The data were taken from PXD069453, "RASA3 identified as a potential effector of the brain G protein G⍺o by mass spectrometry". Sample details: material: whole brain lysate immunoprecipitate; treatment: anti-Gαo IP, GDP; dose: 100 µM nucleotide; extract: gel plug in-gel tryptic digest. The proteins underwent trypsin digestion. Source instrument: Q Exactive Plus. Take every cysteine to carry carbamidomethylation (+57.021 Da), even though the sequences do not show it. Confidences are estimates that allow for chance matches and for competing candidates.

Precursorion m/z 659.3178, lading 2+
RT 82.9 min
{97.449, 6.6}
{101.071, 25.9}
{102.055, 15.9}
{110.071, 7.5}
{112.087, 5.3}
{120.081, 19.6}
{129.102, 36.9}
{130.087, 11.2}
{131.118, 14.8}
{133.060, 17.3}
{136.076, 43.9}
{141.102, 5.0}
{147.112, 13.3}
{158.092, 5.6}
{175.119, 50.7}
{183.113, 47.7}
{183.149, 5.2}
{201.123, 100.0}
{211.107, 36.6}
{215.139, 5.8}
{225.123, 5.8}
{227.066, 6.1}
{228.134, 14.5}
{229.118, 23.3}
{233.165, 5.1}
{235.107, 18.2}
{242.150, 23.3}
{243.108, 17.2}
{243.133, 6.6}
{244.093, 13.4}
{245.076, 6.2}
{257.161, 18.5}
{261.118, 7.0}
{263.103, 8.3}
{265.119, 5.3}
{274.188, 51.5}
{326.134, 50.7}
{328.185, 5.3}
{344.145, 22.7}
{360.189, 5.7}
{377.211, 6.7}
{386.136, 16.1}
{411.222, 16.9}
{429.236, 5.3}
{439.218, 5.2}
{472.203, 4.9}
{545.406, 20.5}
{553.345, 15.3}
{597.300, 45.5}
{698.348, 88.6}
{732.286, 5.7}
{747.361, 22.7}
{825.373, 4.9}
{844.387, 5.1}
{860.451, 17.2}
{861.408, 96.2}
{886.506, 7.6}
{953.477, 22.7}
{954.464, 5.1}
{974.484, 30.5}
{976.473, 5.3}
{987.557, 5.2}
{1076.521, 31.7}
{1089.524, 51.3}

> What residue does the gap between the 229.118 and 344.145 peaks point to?
The observed gap, 115.027, agrees with the residue mass of aspartate (D), 115.027.

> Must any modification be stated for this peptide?
None to report.

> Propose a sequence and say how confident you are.
EVDLYTGYTTR
Certainty: secure

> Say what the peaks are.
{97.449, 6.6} none
{101.071, 25.9} none
{102.055, 15.9} a_1
{110.071, 7.5} none
{112.087, 5.3} immonium R-NH3
{120.081, 19.6} none
{129.102, 36.9} none
{130.087, 11.2} none
{131.118, 14.8} none
{133.060, 17.3} none
{136.076, 43.9} immonium Y
{141.102, 5.0} none
{147.112, 13.3} none
{158.092, 5.6} y_1-NH3
{175.119, 50.7} y_1
{183.113, 47.7} none
{183.149, 5.2} none
{201.123, 100.0} a_2
{211.107, 36.6} b_2-H2O
{215.139, 5.8} none
{225.123, 5.8} none
{227.066, 6.1} none
{228.134, 14.5} none
{229.118, 23.3} b_2
{233.165, 5.1} none
{235.107, 18.2} none
{242.150, 23.3} none
{243.108, 17.2} none
{243.133, 6.6} none
{244.093, 13.4} none
{245.076, 6.2} none
{257.161, 18.5} none
{261.118, 7.0} none
{263.103, 8.3} none
{265.119, 5.3} internal YT
{274.188, 51.5} none
{326.134, 50.7} b_3-H2O
{328.185, 5.3} internal VDL
{344.145, 22.7} b_3
{360.189, 5.7} y_3-NH3
{377.211, 6.7} y_3
{386.136, 16.1} none
{411.222, 16.9} none
{429.236, 5.3} none
{439.218, 5.2} b_4-H2O
{472.203, 4.9} none
{545.406, 20.5} none
{553.345, 15.3} none
{597.300, 45.5} y_5
{698.348, 88.6} y_6
{732.286, 5.7} none
{747.361, 22.7} none
{825.373, 4.9} none
{844.387, 5.1} y_7-NH3
{860.451, 17.2} none
{861.408, 96.2} y_7
{886.506, 7.6} none
{953.477, 22.7} none
{954.464, 5.1} none
{974.484, 30.5} y_8
{976.473, 5.3} none
{987.557, 5.2} none
{1076.521, 31.7} none
{1089.524, 51.3} y_9

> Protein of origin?
cAMP and cAMP-inhibited cGMP 3',5'-cyclic phosphodiesterase 10A (Pde10a, Q8CA95), residues 359 to 369 (not unique: other genes encoding it, 1).